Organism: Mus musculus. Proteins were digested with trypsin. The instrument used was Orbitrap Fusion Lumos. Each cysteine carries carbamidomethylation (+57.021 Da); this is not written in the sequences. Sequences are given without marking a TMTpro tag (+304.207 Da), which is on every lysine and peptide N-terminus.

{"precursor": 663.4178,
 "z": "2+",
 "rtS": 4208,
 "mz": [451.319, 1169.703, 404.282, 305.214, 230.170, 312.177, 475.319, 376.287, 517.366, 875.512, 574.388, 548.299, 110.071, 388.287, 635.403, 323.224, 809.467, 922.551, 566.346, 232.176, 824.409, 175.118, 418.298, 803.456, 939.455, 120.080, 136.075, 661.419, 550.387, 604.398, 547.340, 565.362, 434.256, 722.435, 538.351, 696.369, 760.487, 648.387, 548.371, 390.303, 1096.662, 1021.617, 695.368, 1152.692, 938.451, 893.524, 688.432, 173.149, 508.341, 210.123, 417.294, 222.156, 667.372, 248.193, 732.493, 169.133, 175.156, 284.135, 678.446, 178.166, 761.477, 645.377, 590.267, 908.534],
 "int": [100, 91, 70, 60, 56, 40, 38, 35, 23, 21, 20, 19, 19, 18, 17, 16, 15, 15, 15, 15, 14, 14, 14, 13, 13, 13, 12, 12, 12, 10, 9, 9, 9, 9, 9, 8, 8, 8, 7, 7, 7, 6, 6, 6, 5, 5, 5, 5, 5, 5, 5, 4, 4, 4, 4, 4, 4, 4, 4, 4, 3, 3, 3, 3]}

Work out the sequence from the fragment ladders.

The precursor at m/z 663.4178, charge 2+, has a neutral mass of 1324.821 Da.

y series, C-terminal residue first, counted from water plus a proton (19.018):
y1 451.319: +432.301 = K(+304.21)
y2 566.346: +115.027 = D
y(n) 722.435: +156.089 = a gap that could be R, or G + V
y(n) 809.467: +87.032 = S
y(n) 922.551: +113.084 = L/I
Remaining mass between the last y ion and MH+: 403.28 = V with the terminal +304.21

The b series is read from the N-terminus and starts from a proton (1.007):
b1 404.282: +403.275 = V with the terminal +304.21
b2 517.366: +113.084 = L/I
b3 604.398: +87.032 = S
b4 661.419: +57.021 = G
b5 760.487: +99.068 = V
b6 875.512: +115.025 = D
Beyond the last b ion, up to the whole peptide (MH+, less water): 432.31 = K(+304.21)

Sequence matched: VLSGVDK (theoretical mass 1324.821 Da). Telling L from I takes more than these masses.

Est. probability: 99%
Annotation: y1 (451.319), b1 (404.282), cleaved tag (305.214), a1 (376.287), b2 (517.366), b6 (875.512), y5 (809.467), y6 (922.551), y2 (566.346), b4 (661.419), b3 (604.398), y4 (722.435), b5 (760.487), y3-NH3 (648.387), a5 (732.493)
Probably co-isolated: ENFENLQATPSK (3+, m/z 662.70): y2 (538.351), b2 (548.299), y3 (635.403), b3 (695.368), b4 (824.409), b5 (938.451)